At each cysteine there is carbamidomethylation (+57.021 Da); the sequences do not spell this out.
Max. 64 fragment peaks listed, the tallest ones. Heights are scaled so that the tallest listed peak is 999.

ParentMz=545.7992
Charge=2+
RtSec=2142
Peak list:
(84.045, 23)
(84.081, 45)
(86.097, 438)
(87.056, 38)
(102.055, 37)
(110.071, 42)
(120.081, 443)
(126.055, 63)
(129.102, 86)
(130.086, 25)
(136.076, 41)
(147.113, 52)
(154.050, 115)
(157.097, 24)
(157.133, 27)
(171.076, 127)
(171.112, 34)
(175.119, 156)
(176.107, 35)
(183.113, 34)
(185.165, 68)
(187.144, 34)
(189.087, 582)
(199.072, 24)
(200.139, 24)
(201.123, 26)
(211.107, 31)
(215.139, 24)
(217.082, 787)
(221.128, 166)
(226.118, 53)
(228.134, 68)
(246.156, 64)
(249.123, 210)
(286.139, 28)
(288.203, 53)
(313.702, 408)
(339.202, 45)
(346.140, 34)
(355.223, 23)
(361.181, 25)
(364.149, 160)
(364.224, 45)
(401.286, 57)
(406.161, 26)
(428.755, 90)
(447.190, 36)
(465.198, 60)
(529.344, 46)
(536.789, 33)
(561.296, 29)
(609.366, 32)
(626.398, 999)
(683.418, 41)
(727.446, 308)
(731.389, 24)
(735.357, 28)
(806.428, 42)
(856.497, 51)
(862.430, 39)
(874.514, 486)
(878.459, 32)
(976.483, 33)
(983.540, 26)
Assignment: SEFTPQIIR (high, 99%)
Elemental formula: C49H79N13O15 | Precursor mass error: +1.8 ppm | Intensity explained: 80% | Cleavages seen: 7 of 8 | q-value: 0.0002 | Source protein: Beta-ureidopropionase (PSYICH_LOCUS4799, A0A9P0G6J3) | Location: 374-382 | Species: Psylliodes chrysocephalus | Residues whose order the peaks leave open: S1-E2
Interpreted peaks: 84.045 (imm(E-H2O)), 86.097 (imm(L/I)), 102.055 (imm(E)), 120.081 (imm(F)), 175.119 (y1), 189.087 (a2), 199.072 (b2-H2O), 217.082 (b2), 221.128 (internal-FT-CO), 226.118 (internal-PQ), 249.123 (internal-FT), 288.203 (y2), 313.702 (y5^2), 339.202 (internal-PQI), 346.140 (b3-H2O), 355.223 (y6-H2O^2), 364.149 (b3), 364.224 (y6^2), 401.286 (y3), 428.755 (y7-H2O^2), 447.190 (b4-H2O), 465.198 (b4), 529.344 (y4), 536.789 (parent-H2O^2), 609.366 (y5-NH3), 626.398 (y5), 727.446 (y6), 856.497 (y7-H2O), 874.514 (y7)

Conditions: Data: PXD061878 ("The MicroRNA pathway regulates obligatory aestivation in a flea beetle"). In terms of species, the sample is from Psylliodes chrysocephalus. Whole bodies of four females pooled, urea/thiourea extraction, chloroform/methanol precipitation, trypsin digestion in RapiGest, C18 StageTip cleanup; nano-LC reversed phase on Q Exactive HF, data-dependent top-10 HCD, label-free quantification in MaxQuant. Conditions of this sample: material: whole body, adult females (pool of 4). Digestion enzyme: trypsin. Spectra were acquired by HCD fragmentation.